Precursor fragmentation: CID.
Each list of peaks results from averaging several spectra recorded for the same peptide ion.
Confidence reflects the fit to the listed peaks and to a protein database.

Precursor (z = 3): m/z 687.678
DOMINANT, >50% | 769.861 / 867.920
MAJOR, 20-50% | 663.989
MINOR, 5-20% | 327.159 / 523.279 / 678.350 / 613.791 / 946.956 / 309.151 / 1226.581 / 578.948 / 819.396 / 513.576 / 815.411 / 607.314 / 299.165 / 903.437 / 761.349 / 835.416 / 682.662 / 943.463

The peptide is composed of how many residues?
20 residues in total.

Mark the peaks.
  607.314 y5+
  678.350 y6+
  815.411 y7+
  943.463 y8+
  1226.581 y11+
  613.791 y11++
  769.861 y14++
  819.396 y15++
  867.920 y16++
  903.437 y17++
  946.956 y18++
  663.989 y19+++
  327.159 b4+
  523.279 b6+
  835.416 b9+
  761.349 y14-NH3++
  309.151 b4-H2O+
  299.165 a4+

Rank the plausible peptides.
APSAPVPSQPADQHATLMSR [99%]